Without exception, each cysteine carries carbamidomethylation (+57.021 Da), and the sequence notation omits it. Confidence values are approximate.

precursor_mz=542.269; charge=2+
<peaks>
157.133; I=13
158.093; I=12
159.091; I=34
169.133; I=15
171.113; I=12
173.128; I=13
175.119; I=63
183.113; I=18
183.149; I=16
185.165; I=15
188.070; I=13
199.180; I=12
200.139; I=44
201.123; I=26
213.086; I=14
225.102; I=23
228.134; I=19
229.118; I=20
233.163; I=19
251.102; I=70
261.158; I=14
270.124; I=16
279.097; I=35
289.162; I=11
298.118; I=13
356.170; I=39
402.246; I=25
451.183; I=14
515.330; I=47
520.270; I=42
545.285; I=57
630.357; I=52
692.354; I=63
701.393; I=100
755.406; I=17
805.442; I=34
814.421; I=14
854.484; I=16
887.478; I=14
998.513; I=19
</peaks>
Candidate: DYIFPCLR
Confidence in the match: 99%
Mods: only the fixed ones | Chemical formula: C50H74N12O13S | Share of listed intensity explained: 30% | Precursor neutral mass: 1082.523 Da | Order taken from the database: D1-Y2, P5-L7
Fragment matches:
  158.09 y1-NH3
  175.12 y1
  251.10 a2
  279.10 b2
  545.29 y4
  692.35 y5
  805.44 y6

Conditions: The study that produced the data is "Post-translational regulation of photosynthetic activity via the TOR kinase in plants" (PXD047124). The sample was obtained from Nicotiana benthamiana. Experimental condition: material: leaf; treatment: biotin labelling; time: 2 h; extract: streptavidin enrichment of biotinylated proteins. Peptides were generated by digestion with trypsin. Note that the data were acquired on Q Exactive with HCD fragmentation.